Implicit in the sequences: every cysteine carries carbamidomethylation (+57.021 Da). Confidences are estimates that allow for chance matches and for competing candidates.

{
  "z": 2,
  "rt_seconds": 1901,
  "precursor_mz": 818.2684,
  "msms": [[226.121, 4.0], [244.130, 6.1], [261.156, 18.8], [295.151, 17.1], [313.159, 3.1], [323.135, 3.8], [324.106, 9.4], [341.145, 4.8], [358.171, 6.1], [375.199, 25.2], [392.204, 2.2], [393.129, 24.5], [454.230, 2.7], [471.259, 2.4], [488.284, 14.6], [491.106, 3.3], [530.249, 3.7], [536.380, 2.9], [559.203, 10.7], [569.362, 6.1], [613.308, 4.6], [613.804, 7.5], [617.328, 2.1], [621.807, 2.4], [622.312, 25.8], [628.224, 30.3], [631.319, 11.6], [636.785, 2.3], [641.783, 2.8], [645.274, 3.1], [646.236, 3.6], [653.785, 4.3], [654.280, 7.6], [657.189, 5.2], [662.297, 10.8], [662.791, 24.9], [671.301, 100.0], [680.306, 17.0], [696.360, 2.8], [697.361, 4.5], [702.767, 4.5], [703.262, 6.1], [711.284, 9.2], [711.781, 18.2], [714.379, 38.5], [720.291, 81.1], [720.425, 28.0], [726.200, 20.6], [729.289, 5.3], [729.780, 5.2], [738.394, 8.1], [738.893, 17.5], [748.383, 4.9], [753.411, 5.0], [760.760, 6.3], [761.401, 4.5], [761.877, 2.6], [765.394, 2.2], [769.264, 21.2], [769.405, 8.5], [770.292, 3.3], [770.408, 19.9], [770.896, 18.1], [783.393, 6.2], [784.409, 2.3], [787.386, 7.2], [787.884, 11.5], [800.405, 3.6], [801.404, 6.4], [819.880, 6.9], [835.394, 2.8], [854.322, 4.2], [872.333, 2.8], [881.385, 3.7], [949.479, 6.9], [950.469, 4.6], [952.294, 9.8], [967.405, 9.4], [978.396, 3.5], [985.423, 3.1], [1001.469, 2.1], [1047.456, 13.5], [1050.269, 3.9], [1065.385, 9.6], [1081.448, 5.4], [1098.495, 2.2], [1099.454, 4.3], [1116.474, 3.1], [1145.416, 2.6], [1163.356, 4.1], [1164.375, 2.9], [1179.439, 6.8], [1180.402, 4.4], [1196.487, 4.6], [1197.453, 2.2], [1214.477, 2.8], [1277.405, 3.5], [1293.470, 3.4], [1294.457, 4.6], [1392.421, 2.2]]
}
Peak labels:
m/z 261.156: y(2) +NK
m/z 375.199: y(3) +N
m/z 488.284: y(4) +L
m/z 617.328: y(5) +E
m/z 714.379: y(6) +P
m/z 881.385: y(7) +S(+79.97)
m/z 1145.416: y(9) +PS(+79.97)
m/z 324.106: b(2) +S(+79.97)R
m/z 491.106: b(3) +S(+79.97)
m/z 244.130: y(2)-NH3
m/z 358.171: y(3)-NH3
m/z 471.259: y(4)-NH3
m/z 696.360: y(6)-H2O
m/z 697.361: y(6)-NH3
m/z 783.393: y(7)-H3PO4
m/z 392.204: y(7)-H3PO4++
m/z 1047.456: y(9)-H3PO4
m/z 393.129: b(3)-H3PO4
m/z 657.189: b(5)-H3PO4
m/z 1050.269: b(8)-H3PO4
m/z 1163.356: b(9)-H3PO4
m/z 1277.405: b(10)-H3PO4
m/z 454.230: internal-PELN
Rank 1: S(+79.97)RS(+79.97)PS(+79.97)S(+79.97)PELNNK
Est. probability: 95%
Competing matches: -
Modifications: phosphorylation on S1, phosphorylation on S3, phosphorylation on S5 and phosphorylation on S6
Chemical formula: C53H94N18O33P4
Precursor error: +2.5 ppm
Explained intensity: 21%
Bond coverage: 8 of 11
Protein: Serine/arginine repetitive matrix protein 2 (SRRM2, Q9UQ35)
Location: 1497-1508
Organism: Homo sapiens
Order taken from the database: S1-R2, P4-S5, N11-K12

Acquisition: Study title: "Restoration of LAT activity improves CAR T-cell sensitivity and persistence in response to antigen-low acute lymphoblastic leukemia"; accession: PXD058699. The biological source of the sample is Homo sapiens. Cleaved with trypsin. Recorded with HCD fragmentation (instrument: Q Exactive HF-X).